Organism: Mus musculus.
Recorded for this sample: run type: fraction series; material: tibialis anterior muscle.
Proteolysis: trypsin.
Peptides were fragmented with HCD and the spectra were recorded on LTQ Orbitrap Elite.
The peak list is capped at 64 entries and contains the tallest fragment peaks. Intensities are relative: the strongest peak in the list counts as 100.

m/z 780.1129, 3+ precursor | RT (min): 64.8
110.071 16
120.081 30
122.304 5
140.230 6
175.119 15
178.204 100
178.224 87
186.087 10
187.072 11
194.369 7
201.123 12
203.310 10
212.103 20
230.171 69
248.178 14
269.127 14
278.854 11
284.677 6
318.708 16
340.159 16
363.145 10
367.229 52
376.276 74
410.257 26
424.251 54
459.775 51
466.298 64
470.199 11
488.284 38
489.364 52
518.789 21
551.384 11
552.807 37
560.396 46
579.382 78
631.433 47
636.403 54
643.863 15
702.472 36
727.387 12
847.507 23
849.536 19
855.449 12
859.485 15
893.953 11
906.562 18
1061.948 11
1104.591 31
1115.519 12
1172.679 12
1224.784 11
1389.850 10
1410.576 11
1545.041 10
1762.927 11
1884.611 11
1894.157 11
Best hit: (tmt)-HVLGPNAGEVTQGFAAALK(tmt), probability 99%
Modifications: a TMT 6/10/11-plex tag on the N-terminus and a TMT 6/10/11-plex tag on K19
Intensity explained: 67%
Backbone bonds with an ion: 15 of 18
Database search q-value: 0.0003
Species: Mus musculus
Precursor neutral mass: 2337.317 Da
Specificity: one end was not made by the enzyme
Order not shown by the fragments: P5-N6, V10-Q12
Ion assignments:
b3	579.382
y1	376.276
tag ion	230.171
b2	466.298
b6^2+	424.251
b4	636.403
y2	489.364
b1	367.229
b7^2+	459.775
y4	631.433
y3	560.396
b8^2+	488.284
b9^2+	552.807
y5	702.472
b9	1104.591
imm(F)	120.081
b6	847.507
PN internal	212.103
y6	849.536
y7	906.562
GPNA internal	340.159
b4^2+	318.708
imm(H)	110.071
b11-18^2+	643.863
GPN internal	269.127
VT internal	201.123
a3	551.384
GE internal	187.072
NA internal	186.087